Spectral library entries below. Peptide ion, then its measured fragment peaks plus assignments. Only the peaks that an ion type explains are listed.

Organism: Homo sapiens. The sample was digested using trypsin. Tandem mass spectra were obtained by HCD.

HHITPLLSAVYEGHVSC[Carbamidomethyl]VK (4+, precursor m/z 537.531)
245.1320, 29 <b4++>
258.1455, 47 <internal SAV>
275.1266, 76 <b2>
293.6599, 58 <b5++>
370.1989, 33 <b3-H2O>
388.2086, 29 <b3>
471.2512, 49 <b4-H2O>
489.2599, 55 <b4>
493.2451, 72 <y4>
539.7544, 87 <y9++>
589.2871, 52 <y10++>
592.3135, 35 <y5>
668.3201, 37 <y12++>
699.3962, 100 <b6>
786.3963, 73 <y7>
862.4536, 48 <b16-H2O++>
915.4393, 51 <y8>
1078.5050, 89 <y9>
Confidence: near certain

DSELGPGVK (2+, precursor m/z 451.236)
70.0660, 18 <imm P>
72.0816, 12 <imm V>
84.0452, 8 <imm E-H2O>
84.0816, 12 <imm K-NH3>
86.0972, 100 <imm L/I>
88.0400, 6 <a1>
102.0558, 18 <imm E>
129.1027, 14 <y1-H2O>
130.0868, 6 <y1-NH3>
147.1133, 10 <y1>
155.0819, 3 <internal GP>
175.0720, 15 <a2>
185.0564, 6 <b2-H2O>
203.0672, 6 <b2>
246.1835, 2 <y2>
311.1740, 3 <internal GPGV>
314.0997, 8 <b3-H2O>
332.1089, 3 <b3>
400.2578, 7 <y4>
457.2785, 19 <y5>
570.3627, 11 <y6>
681.4017, 2 <y7-H2O>
699.4062, 5 <y7>
Confidence: near certain

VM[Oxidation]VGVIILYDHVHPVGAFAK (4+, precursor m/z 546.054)
218.1505, 27 <y2>
219.1164, 28 <a2>
247.1115, 73 <b2>
256.1658, 27 <internal VGV>
270.1817, 24 <internal GVI>
304.1320, 15 <internal M[Oxidation]VG>
345.2029, 23 <y7++>
346.1776, 18 <b3>
352.1632, 13 <internal DHV>
365.2195, 16 <y3>
369.2510, 14 <internal VGVI>
403.2025, 50 <b4>
416.1560, 31 <internal YDH>
438.2740, 18 <b5-CH4SO>
474.2772, 15 <a5>
493.2785, 36 <y5>
502.2688, 50 <b5>
515.2253, 19 <internal YDHV>
531.7956, 30 <y10++>
551.3541, 27 <b6-CH4SO>
589.3091, 28 <y11++>
592.3488, 24 <y6>
615.3530, 43 <b6>
661.8435, 14 <y12-H2O++>
662.3507, 20 <y12-H2O++ 13C>
670.8409, 55 <y12++>
689.4000, 100 <y7>
727.3847, 64 <y13++>
783.9299, 31 <y14++>
784.4296, 35 <y14++ 13C>
826.4584, 72 <y8>
925.5268, 27 <y9>
Confidence: near certain

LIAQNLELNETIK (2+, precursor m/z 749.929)
129.1029, 24 <y1-H2O>
130.0869, 14 <y1-NH3>
147.1133, 22 <y1>
199.1812, 100 <a2>
227.1761, 52 <b2>
260.1971, 8 <y2>
298.2126, 9 <b3>
314.1475, 13 <internal AQN>
361.2482, 8 <y3>
523.2931, 8 <b5-NH3>
592.3239, 10 <y10-H2O++>
604.3334, 17 <y5>
717.4176, 27 <y6>
846.4612, 42 <y7>
959.5489, 23 <y8>
1073.5873, 41 <y9>
1184.6199, 9 <y10-NH3>
1201.6495, 8 <y10>
1272.6852, 33 <y11>
Confidence: near certain